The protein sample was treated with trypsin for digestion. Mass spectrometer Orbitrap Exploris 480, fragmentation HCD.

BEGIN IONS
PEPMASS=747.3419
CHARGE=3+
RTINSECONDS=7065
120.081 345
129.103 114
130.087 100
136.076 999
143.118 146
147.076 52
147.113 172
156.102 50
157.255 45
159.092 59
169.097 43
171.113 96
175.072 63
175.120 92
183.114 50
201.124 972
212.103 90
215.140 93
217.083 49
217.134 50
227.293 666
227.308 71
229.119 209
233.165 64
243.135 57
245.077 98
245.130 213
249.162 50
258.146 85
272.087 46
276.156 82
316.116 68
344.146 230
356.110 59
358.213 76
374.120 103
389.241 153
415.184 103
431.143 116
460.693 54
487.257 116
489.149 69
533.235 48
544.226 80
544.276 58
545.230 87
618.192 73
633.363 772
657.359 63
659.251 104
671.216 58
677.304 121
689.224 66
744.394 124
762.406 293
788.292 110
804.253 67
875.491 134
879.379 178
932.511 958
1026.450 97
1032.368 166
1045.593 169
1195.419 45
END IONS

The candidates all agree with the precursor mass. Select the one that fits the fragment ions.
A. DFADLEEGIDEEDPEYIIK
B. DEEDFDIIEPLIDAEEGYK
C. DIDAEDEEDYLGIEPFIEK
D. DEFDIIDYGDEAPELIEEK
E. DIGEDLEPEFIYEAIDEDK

Chosen: C (DIDAEDEEDYLGIEPFIEK). How many b and y ions does each candidate match? 1 for A, 4 for B, 16 for C, 3 for D and 3 for E.

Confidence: firm
Fragment matches: immonium Y 136.08 | a2 201.12 | y8 932.51 | y5 633.36 | immonium F 120.08 | y6 762.41 | b3 344.15 | internal PF 245.13 | b2 229.12 | y1 147.11 | y9 1045.59 | b9 1032.37 | y3 389.24 | internal LG-CO 143.12 | y7 875.49 | y6-H2O 744.39 | internal DAED 431.14 | internal IEPF 487.26 | y1-H2O 129.10 | b7 788.29 | b6 659.25 | internal EDE 374.12 | b4 415.18 | y1-NH3 130.09 | internal ED 245.08 | internal LG 171.11 | internal IE-CO 215.14 | y2-H2O 258.15 | y2 276.16 | b5 544.23 | internal PFI 358.21 | internal DEED 489.15 | internal DAE 316.12 | internal EDE-H2O 356.11 | internal IE 243.14 | internal PF-CO 217.13 | internal ED-CO 217.08 | b10 1195.42